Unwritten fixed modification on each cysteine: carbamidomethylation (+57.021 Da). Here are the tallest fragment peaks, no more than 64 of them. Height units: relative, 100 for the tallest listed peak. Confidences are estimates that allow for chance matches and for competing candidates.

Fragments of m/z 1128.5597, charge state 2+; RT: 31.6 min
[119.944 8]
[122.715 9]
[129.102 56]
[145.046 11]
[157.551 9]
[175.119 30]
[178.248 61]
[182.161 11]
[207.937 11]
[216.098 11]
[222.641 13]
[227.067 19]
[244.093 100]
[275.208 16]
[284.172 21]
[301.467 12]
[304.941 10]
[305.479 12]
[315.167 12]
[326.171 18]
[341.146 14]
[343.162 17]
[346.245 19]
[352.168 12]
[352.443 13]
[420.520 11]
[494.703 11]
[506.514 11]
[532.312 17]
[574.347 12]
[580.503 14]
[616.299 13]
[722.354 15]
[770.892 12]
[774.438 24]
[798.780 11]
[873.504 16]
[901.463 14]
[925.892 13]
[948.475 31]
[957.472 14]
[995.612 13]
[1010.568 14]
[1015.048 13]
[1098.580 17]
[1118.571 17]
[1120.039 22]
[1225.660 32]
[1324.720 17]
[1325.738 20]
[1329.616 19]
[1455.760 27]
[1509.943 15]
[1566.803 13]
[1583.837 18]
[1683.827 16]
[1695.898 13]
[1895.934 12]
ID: DQVWQQM[Oxidation]VTNHVLEADAKK (90%); DQVW[Oxidation]QQMVTNHVLEADAKK (5%)
These differ only in where the modification sits.
Mods: oxidation on M7; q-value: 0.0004; Order taken from the database: D1-Q2, W4-M7, T9-N10, L13-E14, A15-D16
Fragment annotation under the best match: y1-H2O 129.102; a2 216.098; b2-NH3 227.067; b2 244.093; y2 275.208; a3 315.167; b3 343.162; y3 346.245; y5 532.312; y7 774.438; y8 873.504; y16-H2O(2+) 948.475; y16(2+) 957.472; y9 1010.568; parent-NH3(2+) 1120.039; y11 1225.660; y12 1324.720; y16-H2O 1895.934

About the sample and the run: Organism(s): Prevotella intermedia ATCC 25611 = DSM 20706. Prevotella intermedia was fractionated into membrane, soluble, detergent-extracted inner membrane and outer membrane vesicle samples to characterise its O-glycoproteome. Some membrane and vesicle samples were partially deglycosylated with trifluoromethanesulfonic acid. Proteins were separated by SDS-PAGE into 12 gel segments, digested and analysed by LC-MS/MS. Recorded for this sample: strain: ATCC 25611. Digest: trypsin. Tandem mass spectra were obtained on Orbitrap Fusion Lumos.